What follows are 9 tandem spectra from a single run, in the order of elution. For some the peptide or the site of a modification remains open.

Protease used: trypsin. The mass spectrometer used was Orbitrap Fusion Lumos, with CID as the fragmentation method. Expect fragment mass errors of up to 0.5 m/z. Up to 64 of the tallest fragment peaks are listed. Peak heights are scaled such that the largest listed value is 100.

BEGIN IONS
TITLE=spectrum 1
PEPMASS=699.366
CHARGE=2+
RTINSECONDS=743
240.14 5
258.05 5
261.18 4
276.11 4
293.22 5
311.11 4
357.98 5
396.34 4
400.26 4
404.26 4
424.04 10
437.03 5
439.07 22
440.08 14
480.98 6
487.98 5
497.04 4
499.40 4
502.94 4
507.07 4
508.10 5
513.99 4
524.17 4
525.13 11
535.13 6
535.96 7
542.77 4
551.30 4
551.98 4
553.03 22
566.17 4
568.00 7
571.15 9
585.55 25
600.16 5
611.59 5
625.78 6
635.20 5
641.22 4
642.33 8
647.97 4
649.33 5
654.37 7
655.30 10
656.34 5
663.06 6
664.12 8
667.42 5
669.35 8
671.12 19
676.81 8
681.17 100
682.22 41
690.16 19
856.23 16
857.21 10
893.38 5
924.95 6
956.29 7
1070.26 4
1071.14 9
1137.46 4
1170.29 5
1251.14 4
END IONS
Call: LNVDVTNHTAANK selected as M+1
Posterior probability: 0.75
Other contenders: C(nem)EPIVMTVPRK (prob. 0.05); something else (prob. 0.20)
Explained peaks (first sequence): 261.18 = y2 | 424.04 = b4-H2O | 535.96 = y10 2+ | 585.55 = y11 2+ | 641.22 = y6 | 690.16 = precursor-H2O 2+ | 856.23 = y8 | 857.21 = y8 13C | 893.38 = b8

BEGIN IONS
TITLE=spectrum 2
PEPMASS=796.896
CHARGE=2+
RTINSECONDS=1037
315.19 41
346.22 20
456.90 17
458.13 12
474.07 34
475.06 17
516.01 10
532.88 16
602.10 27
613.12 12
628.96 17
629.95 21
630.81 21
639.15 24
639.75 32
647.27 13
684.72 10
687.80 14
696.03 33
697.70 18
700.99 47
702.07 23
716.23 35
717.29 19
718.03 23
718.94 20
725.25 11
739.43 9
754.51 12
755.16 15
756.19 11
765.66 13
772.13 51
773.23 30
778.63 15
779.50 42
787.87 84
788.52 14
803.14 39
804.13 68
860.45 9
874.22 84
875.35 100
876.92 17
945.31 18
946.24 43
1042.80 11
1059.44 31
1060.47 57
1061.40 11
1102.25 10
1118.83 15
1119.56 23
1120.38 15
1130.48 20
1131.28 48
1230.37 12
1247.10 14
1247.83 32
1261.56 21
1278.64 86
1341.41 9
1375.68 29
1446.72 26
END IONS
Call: NSIFANAASNQQQAK selected as M+1
Posterior probability: 0.40
Other contenders: NSIFAN(deam)AASNQQQAK (prob. 0.35); NSIFANAASN(deam)QQQAK (prob. 0.20)
Explained peaks (first sequence): 315.19 = b3 | 346.22 = y3 | 474.07 = y4 | 516.01 = b5-NH3 | 532.88 = b5 | 602.10 = y5 | 628.96 = b6-H2O | 639.75 = y12 2+ | 647.27 = b6 | 696.03 = y13 2+ | 716.23 = y6 | 717.29 = y6 13C | 718.03 = b7 | 739.43 = y14 2+ | 803.14 = y7 | 874.22 = y8 | 945.31 = y9 | 1059.44 = y10 | 1130.48 = y11

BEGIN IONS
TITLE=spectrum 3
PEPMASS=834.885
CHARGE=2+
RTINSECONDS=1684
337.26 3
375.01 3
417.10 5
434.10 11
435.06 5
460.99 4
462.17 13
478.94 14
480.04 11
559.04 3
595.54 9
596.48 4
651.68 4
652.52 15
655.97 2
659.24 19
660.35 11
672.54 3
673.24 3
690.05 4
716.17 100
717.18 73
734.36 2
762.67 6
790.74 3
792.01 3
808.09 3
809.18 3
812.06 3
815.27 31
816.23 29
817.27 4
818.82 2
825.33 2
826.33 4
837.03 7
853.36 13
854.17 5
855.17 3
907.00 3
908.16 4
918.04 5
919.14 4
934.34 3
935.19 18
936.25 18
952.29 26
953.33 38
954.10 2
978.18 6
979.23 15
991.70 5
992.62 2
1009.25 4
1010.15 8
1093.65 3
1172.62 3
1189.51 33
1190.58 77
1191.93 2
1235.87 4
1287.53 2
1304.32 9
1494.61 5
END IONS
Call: SGGYNPNYVGPQMQR selected as M+1
Posterior probability: 0.40
Other contenders: SGGYNPNYVGPQ(deam)MQR (prob. 0.30); SGGYNPN(deam)YVGPQMQR (prob. 0.15); SGGYNPNYVGPQMQ(deam)R (prob. 0.10)
Explained peaks (first sequence): 417.10 = y3-NH3 | 434.10 = y3 | 460.99 = b5-H2O | 462.17 = b5-NH3 | 478.94 = b5 | 559.04 = b6-NH3 | 595.54 = y10 2+ | 652.52 = y11 2+ | 659.24 = y5 | 673.24 = b7-NH3 | 690.05 = b7 | 716.17 = y6 | 790.74 = y14 2+ | 815.27 = y7 | 853.36 = b8 | 854.17 = b8 13C | 934.34 = b9-H2O | 935.19 = b9-NH3 | 952.29 = b9 | 1009.25 = b10 | 1189.51 = y10

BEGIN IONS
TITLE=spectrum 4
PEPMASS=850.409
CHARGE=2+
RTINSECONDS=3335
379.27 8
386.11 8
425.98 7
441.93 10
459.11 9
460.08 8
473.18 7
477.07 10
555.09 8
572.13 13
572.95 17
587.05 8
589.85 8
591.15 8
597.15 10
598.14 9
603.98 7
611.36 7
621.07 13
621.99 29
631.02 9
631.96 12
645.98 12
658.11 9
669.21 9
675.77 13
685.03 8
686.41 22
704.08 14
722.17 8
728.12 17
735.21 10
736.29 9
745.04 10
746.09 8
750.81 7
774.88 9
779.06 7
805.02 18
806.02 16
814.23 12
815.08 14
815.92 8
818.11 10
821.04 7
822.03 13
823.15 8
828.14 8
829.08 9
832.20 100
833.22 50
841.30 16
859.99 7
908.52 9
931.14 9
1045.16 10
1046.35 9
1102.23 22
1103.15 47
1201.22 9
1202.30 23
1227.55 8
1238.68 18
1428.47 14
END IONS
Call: IAELAVGDAC(nem)TGSNPR selected as M+1
Posterior probability: 0.55
Other contenders: something else (prob. 0.45)
Explained peaks: 386.11 = y3 | 473.18 = y4 | 597.15 = b6 | 1102.23 = y10

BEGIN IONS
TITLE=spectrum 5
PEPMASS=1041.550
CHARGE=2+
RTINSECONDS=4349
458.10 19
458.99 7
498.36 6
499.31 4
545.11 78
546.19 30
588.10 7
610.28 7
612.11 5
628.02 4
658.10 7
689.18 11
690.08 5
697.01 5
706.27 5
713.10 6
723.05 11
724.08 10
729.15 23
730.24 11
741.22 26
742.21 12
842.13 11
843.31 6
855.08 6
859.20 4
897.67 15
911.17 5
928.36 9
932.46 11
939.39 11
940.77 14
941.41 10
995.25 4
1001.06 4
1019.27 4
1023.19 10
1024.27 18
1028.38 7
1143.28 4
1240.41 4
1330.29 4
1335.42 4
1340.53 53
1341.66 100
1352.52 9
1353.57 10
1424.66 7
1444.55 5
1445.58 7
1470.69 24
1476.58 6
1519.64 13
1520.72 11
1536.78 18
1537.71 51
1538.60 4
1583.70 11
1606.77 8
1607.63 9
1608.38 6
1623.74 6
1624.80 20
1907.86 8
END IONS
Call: ILSGQLEPTN(deam)GEIAISPGER
Posterior probability: 0.90
Explained peaks: 458.10 = y4 | 458.99 = y4 13C | 545.11 = y5 | 546.19 = y5 13C | 612.11 = b6 | 658.10 = y6 | 729.15 = y7 | 730.24 = y7 13C | 741.22 = b7 | 742.21 = b7 13C | 842.13 = y8 | 843.31 = y8 13C | 928.36 = y18 2+ | 939.39 = b9 | 1028.38 = y10 | 1143.28 = y11 | 1240.41 = b12 | 1335.42 = b13-H2O | 1341.66 = y13 | 1353.57 = b13 | 1424.66 = b14 | 1470.69 = y14 | 1519.64 = b15-H2O | 1537.71 = b15 | 1538.60 = b15 13C | 1583.70 = y15 | 1606.77 = b16-H2O | 1607.63 = b16-NH3 | 1624.80 = b16 | 1907.86 = b19

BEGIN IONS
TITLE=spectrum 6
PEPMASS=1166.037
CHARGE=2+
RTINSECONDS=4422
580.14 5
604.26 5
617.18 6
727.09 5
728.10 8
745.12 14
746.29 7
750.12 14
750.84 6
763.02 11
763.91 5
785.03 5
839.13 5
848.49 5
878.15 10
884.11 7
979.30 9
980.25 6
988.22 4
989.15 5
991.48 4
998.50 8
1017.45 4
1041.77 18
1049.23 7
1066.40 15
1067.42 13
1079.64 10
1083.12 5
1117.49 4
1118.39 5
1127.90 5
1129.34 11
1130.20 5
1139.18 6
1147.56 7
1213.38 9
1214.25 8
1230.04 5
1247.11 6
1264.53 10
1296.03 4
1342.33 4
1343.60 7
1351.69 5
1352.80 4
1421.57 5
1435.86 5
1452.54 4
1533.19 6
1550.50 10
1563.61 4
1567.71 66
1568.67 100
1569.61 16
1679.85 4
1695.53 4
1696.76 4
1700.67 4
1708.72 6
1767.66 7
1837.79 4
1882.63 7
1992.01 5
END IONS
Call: TFSLDAQPQEFSTQQQGDFR selected as M+1
Posterior probability: 0.95
Explained peaks: 604.26 = y5-H2O | 617.18 = b6-H2O | 745.12 = b7-H2O | 750.12 = y6 | 763.02 = b7 | 763.91 = b7 13C | 848.49 = y14 2+ | 878.15 = y7 | 979.30 = y8 | 980.25 = y8 13C | 988.22 = b9 | 1041.77 = y18 2+ | 1049.23 = y9-NH3 | 1066.40 = y9 | 1117.49 = b10 | 1213.38 = y10 | 1214.25 = y10 13C | 1264.53 = b11 | 1342.33 = y11 | 1550.50 = y13-NH3 | 1563.61 = b14-NH3 | 1567.71 = y13 | 1695.53 = y14 | 1708.72 = b15

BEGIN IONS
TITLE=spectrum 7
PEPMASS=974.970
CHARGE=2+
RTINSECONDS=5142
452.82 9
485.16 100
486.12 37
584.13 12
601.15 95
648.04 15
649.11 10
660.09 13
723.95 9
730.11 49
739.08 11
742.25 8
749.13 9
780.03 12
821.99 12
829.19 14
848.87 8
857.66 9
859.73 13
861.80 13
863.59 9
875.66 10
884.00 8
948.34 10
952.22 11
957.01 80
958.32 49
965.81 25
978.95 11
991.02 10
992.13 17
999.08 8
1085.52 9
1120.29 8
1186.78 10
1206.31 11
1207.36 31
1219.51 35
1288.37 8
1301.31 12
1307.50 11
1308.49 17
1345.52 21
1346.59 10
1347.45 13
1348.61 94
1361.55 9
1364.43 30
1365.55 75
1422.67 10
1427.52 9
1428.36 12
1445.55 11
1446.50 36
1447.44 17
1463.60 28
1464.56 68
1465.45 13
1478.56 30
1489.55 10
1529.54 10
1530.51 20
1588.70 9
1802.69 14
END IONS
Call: EIEVLGTC(nem)DN(deam)TYPLQK
Posterior probability: 0.85
Other contenders: EIEVLGTC(nem)DNTYPLQK selected as M+1 (prob. 0.05)
Explained peaks (first sequence): 485.16 = y4 | 486.12 = y4 13C | 584.13 = b5 | 742.25 = b7 | 965.81 = precursor-H2O 2+ | 1085.52 = b9 | 1207.36 = y9 | 1301.31 = b11 | 1308.49 = y10 | 1347.45 = y11-H2O | 1365.55 = y11 | 1446.50 = b12-H2O | 1464.56 = b12 | 1465.45 = b12 13C | 1478.56 = y12 | 1802.69 = b15

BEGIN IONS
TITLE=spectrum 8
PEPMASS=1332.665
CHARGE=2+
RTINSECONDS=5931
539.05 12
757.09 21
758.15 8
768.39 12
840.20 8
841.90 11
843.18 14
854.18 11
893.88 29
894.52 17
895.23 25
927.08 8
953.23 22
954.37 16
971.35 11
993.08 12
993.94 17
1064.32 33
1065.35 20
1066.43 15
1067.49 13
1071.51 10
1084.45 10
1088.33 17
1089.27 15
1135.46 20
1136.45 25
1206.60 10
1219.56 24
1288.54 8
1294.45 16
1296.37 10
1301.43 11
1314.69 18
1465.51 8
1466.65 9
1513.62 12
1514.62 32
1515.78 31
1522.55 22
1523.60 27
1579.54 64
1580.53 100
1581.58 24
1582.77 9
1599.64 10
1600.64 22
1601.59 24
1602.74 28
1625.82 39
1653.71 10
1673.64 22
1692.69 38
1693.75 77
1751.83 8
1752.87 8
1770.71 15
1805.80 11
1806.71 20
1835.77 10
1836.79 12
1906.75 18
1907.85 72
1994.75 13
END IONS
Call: ALADTDAVTIIGGGDSAAAVNQLGYGDK selected as M+1
Posterior probability: 0.90
Explained peaks: 539.05 = y5 | 757.09 = b8 | 758.15 = b8 13C | 840.20 = b9-H2O | 971.35 = b10 | 1064.32 = y10 | 1065.35 = y10 13C | 1084.45 = b11 | 1135.46 = y11 | 1206.60 = y12 | 1288.54 = y27-NH3 2+ | 1465.51 = y15 | 1466.65 = y15 13C | 1522.55 = y16 | 1579.54 = y17 | 1599.64 = b18 | 1692.69 = y18 | 1805.80 = y19 | 1906.75 = y20 | 1994.75 = b22-NH3

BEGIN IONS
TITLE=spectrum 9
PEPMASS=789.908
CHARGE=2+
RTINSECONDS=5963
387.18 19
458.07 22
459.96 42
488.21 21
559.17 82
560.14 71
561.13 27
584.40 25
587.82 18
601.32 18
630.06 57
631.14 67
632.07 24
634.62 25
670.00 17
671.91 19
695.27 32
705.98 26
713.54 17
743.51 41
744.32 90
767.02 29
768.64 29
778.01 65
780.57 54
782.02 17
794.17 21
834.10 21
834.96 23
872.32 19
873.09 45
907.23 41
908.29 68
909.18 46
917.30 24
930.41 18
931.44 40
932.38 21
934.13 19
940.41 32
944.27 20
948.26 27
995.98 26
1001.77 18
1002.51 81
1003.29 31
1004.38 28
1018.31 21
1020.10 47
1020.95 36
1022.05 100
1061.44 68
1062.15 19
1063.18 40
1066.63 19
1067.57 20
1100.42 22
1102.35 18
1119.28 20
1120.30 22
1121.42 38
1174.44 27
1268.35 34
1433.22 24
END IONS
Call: YFFVLNYAPESVK selected as M+2
Posterior probability: 0.50
Other contenders: something else (prob. 0.50)
Explained peaks: 458.07 = b3 | 559.17 = y5 | 630.06 = y6 | 670.00 = b5 | 780.57 = precursor-NH3 2+ | 907.23 = y8 | 1018.31 = b8 | 1020.10 = y9 | 1020.95 = y9 13C | 1102.35 = y10-NH3 | 1119.28 = y10